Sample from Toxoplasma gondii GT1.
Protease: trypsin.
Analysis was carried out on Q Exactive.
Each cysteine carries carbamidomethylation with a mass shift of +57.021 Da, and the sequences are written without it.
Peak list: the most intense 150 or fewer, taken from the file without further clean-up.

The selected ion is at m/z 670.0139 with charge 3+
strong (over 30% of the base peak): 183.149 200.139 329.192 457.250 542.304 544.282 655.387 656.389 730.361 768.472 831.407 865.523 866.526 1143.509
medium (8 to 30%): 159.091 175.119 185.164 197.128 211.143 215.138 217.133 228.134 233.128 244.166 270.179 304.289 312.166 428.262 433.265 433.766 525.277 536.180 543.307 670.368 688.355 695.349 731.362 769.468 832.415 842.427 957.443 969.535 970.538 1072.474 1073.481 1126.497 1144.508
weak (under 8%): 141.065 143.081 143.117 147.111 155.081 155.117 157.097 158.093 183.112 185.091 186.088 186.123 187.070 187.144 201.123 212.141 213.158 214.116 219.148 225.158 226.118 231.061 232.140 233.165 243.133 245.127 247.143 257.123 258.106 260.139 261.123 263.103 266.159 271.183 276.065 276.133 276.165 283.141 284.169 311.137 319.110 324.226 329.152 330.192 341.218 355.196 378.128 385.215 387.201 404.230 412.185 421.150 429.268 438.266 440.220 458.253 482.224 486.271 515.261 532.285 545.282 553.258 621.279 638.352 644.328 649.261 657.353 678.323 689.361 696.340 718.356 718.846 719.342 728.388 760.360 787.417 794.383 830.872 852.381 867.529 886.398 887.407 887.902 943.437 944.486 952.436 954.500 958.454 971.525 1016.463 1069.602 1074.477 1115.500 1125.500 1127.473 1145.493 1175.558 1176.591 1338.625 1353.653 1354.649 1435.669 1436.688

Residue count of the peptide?
17 amino acid residues.

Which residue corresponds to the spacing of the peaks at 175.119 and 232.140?
A gap of 57.021 fits glycine (G), residue mass 57.021.

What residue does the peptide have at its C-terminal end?
R, arginine.

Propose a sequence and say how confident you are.
- KFQQYFDDAPILNVPGR, probability 0.99

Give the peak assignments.
175.119 y1, 232.140 y2, 329.192 y3, 428.262 y4, 542.304 y5, 655.387 y6, 768.472 y7, 865.523 y8, 433.265 y8^2, 657.353 y12^2, 404.230 b3, 532.285 b4, 695.349 b5, 842.427 b6, 957.443 b7, 1072.474 b8, 1143.509 b9, 1353.653 b11, 158.093 y1-17, 312.166 y3-17, 525.277 y5-17, 638.352 y6-17, 730.361 y13-17^2, 794.383 y14-17^2, 387.201 b3-17, 515.261 b4-17, 678.323 b5-17, 1125.500 b9-18, 155.081 internal PG, 183.149 internal PI-28, 187.070 internal DA, 197.128 internal VP, 200.139 internal LN-28, 211.143 internal PI, 228.134 internal LN, 231.061 internal DD, 257.123 internal QQ, 263.103 internal FD, 276.133 internal FQ, 283.141 internal YF-28, 311.137 internal YF, 324.226 internal PIL, 341.218 internal ILN, 378.128 internal FDD, 429.268 y4+i, 433.766 y8^2+i, 543.307 y5+i, 656.389 y6+i, 769.468 y7+i, 866.526 y8+i, 867.529 y8+2i, 958.454 b7+i, 1073.481 b8+i, 1074.477 b8+2i, 1144.508 b9+i, 1354.649 b11+i

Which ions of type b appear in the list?
b3, b4, b5, b6, b7, b8, b9 and b11.

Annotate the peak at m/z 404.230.
The signal at m/z 404.230 corresponds to b3, namely the first 3 residues (KFQ), charge 1+.

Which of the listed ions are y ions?
y1, y2, y3, y4, y5, y6, y7, y8 and y12.

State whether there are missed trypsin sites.
1; cleavage was missed after K1.